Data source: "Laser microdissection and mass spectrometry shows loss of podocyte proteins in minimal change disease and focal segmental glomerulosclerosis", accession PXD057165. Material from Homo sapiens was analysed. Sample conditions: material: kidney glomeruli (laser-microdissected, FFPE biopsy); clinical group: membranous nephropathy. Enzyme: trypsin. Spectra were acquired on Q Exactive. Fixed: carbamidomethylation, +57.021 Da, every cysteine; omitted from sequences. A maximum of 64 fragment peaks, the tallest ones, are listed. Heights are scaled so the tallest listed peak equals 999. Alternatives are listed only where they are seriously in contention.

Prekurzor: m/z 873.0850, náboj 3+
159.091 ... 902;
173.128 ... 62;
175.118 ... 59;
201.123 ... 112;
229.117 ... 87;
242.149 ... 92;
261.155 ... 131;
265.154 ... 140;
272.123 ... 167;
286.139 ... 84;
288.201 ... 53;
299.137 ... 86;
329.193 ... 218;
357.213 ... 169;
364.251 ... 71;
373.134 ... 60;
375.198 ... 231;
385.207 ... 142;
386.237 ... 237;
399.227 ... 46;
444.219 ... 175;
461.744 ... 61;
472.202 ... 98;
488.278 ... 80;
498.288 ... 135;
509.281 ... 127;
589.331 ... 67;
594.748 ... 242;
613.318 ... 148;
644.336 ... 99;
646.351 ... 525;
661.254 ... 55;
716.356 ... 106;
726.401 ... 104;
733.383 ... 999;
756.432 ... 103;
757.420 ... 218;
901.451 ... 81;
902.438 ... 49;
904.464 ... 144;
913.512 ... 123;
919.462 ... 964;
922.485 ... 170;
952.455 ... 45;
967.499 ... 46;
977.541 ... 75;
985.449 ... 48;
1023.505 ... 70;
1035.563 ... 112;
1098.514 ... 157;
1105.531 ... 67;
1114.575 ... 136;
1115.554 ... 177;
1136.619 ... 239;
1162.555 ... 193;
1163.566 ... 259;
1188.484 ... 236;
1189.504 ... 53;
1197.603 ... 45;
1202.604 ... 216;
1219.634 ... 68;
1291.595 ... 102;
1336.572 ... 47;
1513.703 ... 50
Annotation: y2 = 261.155; y3 = 375.198; y4 = 488.278; y5 = 589.331; y6 = 646.351; y7 = 733.383; y8 = 919.462; y9 = 1105.531; y10 = 1162.555; y11 = 1291.595; b3 = 272.123; b4 = 385.207; b5 = 498.288; b6 = 613.318; b7 = 726.401; b10 = 1098.514; b11 = 1197.603; y7-NH3 = 716.356; y8-H2O = 901.451; y8-NH3 = 902.438; b9-NH3 = 952.455; a4 = 357.213; internal DI-CO = 201.123; internal DI = 229.117; internal GDI = 286.139; internal NEE = 373.134; internal DINE = 472.202; immonium W = 159.091; y10 isotope = 1163.566
Proposed sequence: VGDIIDINEEVEEGWWSGTLNNK (prob. 99%)
PTMs: none
Theoretical neutral mass: 2616.2344 Da
Error: -0.5 ppm
Intensity explained: 60%
Bond coverage: 17 of 22
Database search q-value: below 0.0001
Precursor neutral mass: 2616.233 Da
Residues the ladder does not order: V1-D3, N8-E10, N22-K23